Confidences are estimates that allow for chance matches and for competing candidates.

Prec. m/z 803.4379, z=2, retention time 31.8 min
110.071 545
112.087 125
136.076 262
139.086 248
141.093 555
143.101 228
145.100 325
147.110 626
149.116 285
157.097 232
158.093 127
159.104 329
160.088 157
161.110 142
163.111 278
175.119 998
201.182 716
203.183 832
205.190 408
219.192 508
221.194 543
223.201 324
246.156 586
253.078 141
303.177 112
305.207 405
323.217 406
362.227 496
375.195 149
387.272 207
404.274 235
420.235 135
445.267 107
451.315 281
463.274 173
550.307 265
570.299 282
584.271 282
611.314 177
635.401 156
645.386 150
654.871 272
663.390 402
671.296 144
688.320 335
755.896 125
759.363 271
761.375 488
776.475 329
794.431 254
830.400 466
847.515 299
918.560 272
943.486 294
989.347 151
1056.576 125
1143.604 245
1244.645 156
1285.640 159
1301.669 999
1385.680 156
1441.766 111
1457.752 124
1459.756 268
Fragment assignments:
y1	175.119
y2	246.156
y3	375.195
y6	688.320
y7	759.363
y8	830.400
y9	943.486
y10	1056.576
y11	1143.604
y12	1244.645
b1	362.227
b2	463.274
b3	550.307
b4	663.390
b5	776.475
b6	847.515
b7	918.560
y1-17	158.093
y6-17	671.296
b2-18	445.267
b4-18	645.386
a4	635.401
prec-18^2+	794.431
R-17 immonium	112.087
Likeliest peptide: [+304.2054]-GTSLIAAPSEEAR
Estimated confidence: 99%
Modified residues: an iTRAQ 8-plex tag on the N-terminus; Calculated mass: 1604.8677 Da; Mass error: -4.0 ppm; Explained intensity: 35%; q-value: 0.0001; Observed mass: 1604.861 Da; Cleavage: one end was not made by the enzyme; Residues whose order the peaks leave open: P8-E10

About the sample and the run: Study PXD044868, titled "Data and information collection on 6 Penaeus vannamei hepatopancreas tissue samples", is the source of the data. Source organism: Penaeus vannamei. Digest: trypsin. Data were collected on Q Exactive HF.